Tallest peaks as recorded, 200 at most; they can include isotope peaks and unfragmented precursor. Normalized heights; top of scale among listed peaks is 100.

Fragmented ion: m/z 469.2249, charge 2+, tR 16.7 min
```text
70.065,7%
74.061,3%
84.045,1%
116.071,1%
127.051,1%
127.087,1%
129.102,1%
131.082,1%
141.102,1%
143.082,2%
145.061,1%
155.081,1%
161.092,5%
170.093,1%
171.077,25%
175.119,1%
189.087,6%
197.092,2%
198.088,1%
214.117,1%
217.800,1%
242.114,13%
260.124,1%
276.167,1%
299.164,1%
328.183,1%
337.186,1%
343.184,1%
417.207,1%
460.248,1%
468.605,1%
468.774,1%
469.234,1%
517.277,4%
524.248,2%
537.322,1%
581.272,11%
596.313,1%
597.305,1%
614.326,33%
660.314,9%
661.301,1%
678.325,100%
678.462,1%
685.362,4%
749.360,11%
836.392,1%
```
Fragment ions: 70.065 = P immonium; 74.061 = a1+; 127.087 = int. PG-CO; 155.081 = int. PG; 161.092 = a2+; 171.077 = b2-H2O+; 175.119 = y1+; 189.087 = b2+; 242.114 = b3-H2O+; 260.124 = b3+; 276.167 = y2+; 460.248 = y4-CH4SO+; 524.248 = y4+; 581.272 = y5+; 614.326 = y6-CH4SO+; 660.314 = y6-H2O+; 661.301 = y6-NH3+; 678.325 = y6+; 685.362 = y7-CH4SO+; 749.360 = y7+; 836.392 = y8+
Sequences that fit:
#1 TSAPGTM(ox)TR	0.99
Modifications: oxidation on M7
Elemental formula: C36H64N12O15S
Monoisotopic mass: 936.4335 Da
Explained intensity: 92%
Bond coverage: 7 of 8
Source protein: UPF0606 protein KIAA1549L (KIAA1549L, Q6ZVL6)

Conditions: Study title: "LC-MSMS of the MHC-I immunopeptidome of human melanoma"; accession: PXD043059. Sample source (organism): Homo sapiens. Sample details: extract: MHC class I immunoprecipitated peptides. No protease was used to prepare these peptides. Spectrometer: orbitrap.